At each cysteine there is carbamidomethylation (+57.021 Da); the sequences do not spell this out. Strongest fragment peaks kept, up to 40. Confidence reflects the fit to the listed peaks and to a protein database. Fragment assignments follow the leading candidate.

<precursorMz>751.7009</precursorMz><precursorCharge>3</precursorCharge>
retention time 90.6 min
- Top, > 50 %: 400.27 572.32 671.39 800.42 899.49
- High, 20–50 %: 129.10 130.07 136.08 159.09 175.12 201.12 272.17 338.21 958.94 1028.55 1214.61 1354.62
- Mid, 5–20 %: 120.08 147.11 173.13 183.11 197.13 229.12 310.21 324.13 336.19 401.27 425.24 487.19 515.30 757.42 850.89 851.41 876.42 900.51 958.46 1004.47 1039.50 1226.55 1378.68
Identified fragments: {"136.08": "imm(Y)", "159.09": "imm(W)", "173.13": "internal LS-CO", "175.12": "y1", "183.11": "internal LS-H2O", "197.13": "a2", "201.12": "internal LS", "229.12": "internal EV", "272.17": "y2", "310.21": "a3", "324.13": "internal GEH", "336.19": "y6++", "338.21": "b3", "400.27": "y3", "425.24": "b4", "487.19": "internal GEHY", "515.30": "y4", "572.32": "y5", "671.39": "y6", "800.42": "y7", "850.89": "y14++", "876.42": "b8", "899.49": "y8", "958.46": "y16++", "1028.55": "y9", "1039.50": "b9", "1214.61": "y10", "1354.62": "b11"}
Call: (-17.03)-QLLSQGEHYWEVEVGDKPR (0.99)
Modified residues: cyclisation to pyroglutamate on the N-terminus
Calculated mass: 2252.0862 Da
Precursor error: -2.4 ppm
Backbone bonds with an ion: 14 of 18
Neutral mass: 2252.081 Da
Order not fixed by the main ion series: Q1-L3, G6-H8

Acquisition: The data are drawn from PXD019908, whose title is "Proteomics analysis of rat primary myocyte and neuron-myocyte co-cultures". Source organism: Rattus norvegicus. Sample conditions: material: neonatal cardiomyocyte and sympathetic neuron co-culture cells; treatment: co-culture with sympathetic stellate neurons. Proteolysis was carried out with trypsin. Instrument of acquisition: Q Exactive.